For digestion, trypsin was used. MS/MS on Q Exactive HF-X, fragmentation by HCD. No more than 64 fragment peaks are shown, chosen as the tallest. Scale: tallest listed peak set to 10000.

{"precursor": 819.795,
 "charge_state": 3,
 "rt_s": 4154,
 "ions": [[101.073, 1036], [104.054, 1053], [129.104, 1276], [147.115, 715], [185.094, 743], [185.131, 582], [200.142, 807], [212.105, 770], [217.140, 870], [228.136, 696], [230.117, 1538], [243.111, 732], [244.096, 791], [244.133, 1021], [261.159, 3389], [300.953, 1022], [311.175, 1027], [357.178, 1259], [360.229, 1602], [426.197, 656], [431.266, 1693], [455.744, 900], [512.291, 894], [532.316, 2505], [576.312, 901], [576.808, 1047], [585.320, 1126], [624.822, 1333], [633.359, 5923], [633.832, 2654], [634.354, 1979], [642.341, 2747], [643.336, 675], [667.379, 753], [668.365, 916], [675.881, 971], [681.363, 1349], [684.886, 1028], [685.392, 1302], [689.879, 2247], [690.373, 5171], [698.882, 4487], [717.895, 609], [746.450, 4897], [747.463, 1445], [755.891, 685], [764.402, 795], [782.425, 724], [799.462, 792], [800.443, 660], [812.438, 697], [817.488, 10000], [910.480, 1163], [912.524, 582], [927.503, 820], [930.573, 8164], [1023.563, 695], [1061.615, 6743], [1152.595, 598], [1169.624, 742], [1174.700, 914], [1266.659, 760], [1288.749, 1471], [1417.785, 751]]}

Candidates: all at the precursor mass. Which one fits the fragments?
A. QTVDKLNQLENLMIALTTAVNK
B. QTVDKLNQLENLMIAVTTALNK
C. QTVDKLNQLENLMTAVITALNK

A, sequence QTVDKLNQLENLMIALTTAVNK.

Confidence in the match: 0.99
Peak identities: a1 at 101.073; imm M at 104.054; y1-H2O at 129.104; y1 at 147.115; internal-IA at 185.131; internal-LN-CO at 200.142; b2-H2O at 212.105; internal-LN at 228.136; b2 at 230.117; internal-NQ at 243.111; internal-EN at 244.096; y2-NH3 at 244.133; y2 at 261.159; b3-H2O at 311.175; internal-LEN at 357.178; y3 at 360.229; y4 at 431.266; b8-NH3(2+) at 455.744; y5 at 532.316; b10-H2O(2+) at 576.312; b10-NH3(2+) at 576.808; b10(2+) at 585.320; y6 at 633.359; b11-NH3(2+) at 633.832; b11(2+) at 642.341; b6-H2O at 667.379; b6-NH3 at 668.365; b6 at 685.392; b12-H2O(2+) at 689.879; b12-NH3(2+) at 690.373; b12(2+) at 698.882; y7 at 746.450; b13-NH3(2+) at 755.891; b13(2+) at 764.402; b14-NH3(2+) at 812.438; y8 at 817.488; b8-NH3 at 910.480; b8 at 927.503; y9 at 930.573; b9-NH3 at 1023.563; y10 at 1061.615; b10-NH3 at 1152.595; b10 at 1169.624; y11 at 1174.700; b11-NH3 at 1266.659; y12 at 1288.749; y13 at 1417.785